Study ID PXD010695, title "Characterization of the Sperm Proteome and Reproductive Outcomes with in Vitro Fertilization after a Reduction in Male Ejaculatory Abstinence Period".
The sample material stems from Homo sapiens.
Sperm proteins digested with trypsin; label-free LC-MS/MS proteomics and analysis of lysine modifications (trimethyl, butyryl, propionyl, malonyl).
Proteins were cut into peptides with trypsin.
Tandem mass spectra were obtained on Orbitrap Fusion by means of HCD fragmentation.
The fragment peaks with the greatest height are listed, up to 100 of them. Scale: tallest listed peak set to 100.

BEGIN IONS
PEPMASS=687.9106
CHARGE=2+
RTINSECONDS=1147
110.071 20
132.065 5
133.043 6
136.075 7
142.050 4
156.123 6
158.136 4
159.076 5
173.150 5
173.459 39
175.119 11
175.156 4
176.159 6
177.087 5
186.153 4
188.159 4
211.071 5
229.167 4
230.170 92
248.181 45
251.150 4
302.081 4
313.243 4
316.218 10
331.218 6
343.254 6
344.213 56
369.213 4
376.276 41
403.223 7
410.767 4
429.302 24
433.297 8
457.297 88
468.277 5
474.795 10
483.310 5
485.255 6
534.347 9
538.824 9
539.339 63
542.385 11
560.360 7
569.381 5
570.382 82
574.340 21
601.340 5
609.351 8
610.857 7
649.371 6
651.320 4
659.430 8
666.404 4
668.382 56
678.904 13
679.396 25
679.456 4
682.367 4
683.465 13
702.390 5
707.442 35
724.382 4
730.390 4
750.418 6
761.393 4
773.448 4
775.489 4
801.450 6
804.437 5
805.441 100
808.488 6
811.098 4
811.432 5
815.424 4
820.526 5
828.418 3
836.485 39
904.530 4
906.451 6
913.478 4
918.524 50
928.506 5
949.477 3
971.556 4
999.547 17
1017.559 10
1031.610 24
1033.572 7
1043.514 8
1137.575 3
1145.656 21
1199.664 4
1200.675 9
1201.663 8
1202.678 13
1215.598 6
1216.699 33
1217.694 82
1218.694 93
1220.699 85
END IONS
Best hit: [TMT6plex]-NLLHEYK[TMT6plex] - 99%
Molecular formula: C58[13C]8H105N13[15N]2O16 | Theoretical neutral mass: 1373.8073 Da | Error: -0.5 ppm | Matched intensity: 52% | Taxon: Homo sapiens | Order not shown by the fragments: none
Annotation:
| m/z | ion |
|---|---|
| 110.071 | Imm-H |
| 136.075 | Imm-Y |
| 230.170 | cleaved tag |
| 251.150 | int(LH) |
| 316.218 | a1 |
| 344.213 | b1 |
| 376.276 | y1 |
| 403.223 | y4(2+) |
| 429.302 | a2 |
| 457.297 | b2 |
| 539.339 | y2 |
| 542.385 | a3 |
| 570.382 | b3 |
| 668.382 | y3 |
| 678.904 | p-H2O(2+) |
| 679.396 | p-NH3(2+) |
| 707.442 | b4 |
| 805.441 | y4 |
| 808.488 | a5 |
| 836.485 | b5 |
| 918.524 | y5 |
| 971.556 | a6 |
| 999.547 | b6 |
| 1031.610 | y6 |